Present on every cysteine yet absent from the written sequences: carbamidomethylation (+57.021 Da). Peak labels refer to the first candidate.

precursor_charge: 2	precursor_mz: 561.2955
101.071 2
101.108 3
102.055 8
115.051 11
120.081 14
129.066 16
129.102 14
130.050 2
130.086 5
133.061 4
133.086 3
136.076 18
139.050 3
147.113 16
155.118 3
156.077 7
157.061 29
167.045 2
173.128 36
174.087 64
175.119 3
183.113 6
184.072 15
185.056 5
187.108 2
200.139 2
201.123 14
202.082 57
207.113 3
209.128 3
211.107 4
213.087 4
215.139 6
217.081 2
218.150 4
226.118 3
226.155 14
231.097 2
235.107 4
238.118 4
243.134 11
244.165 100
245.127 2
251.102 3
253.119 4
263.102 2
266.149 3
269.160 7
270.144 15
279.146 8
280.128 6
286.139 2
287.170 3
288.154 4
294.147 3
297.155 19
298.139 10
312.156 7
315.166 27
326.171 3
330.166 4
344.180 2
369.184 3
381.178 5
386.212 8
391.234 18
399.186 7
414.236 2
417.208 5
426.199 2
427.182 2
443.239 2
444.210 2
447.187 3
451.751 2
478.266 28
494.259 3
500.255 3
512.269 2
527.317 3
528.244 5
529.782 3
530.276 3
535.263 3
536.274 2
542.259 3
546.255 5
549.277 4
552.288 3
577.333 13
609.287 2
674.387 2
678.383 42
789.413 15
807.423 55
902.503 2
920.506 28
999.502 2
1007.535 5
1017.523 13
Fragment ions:
  147.11 y1
  244.17 y2
  391.23 y3
  478.27 y4
  577.33 y5
  678.38 y6
  807.42 y7
  920.51 y8
  1007.54 y9
  202.08 b2
  315.17 b3
  444.21 b4
  129.10 y1-H2O
  130.09 y1-NH3
  226.16 y2-H2O
  789.41 y7-H2O
  902.50 y8-H2O
  451.75 y8-H2O^2
  184.07 b2-H2O
  185.06 b2-NH3
  297.16 b3-H2O
  298.14 b3-NH3
  426.20 b4-H2O
  427.18 b4-NH3
  174.09 a2
  287.17 a3
  552.29 precursor-H2O^2
  173.13 internal-SL-CO
  183.11 internal-SL-H2O
  187.11 internal-VS
  201.12 internal-SL
  207.11 internal-SF-CO
  213.09 internal-ET-H2O
  215.14 internal-LE-CO
  231.10 internal-ET
  235.11 internal-SF
  243.13 internal-LE
  245.13 internal-FP
  270.14 internal-TVS-H2O
  288.15 internal-TVS
  312.16 internal-SLE-H2O
  326.17 internal-LET-H2O
  330.17 internal-SLE
  344.18 internal-LET
  101.11 immonium K
  102.06 immonium E
  120.08 immonium F
Plausible peptides:
  NSLETVSFPK	99%
Elemental formula: C50H80N12O17; Calculated monoisotopic mass: 1120.5764 Da; Share of listed intensity explained: 74%; Cleavages seen: 9 of 9; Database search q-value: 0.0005; Measured neutral mass: 1120.576 Da

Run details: Proteolysis: trypsin. Setup: Q Exactive HF, HCD.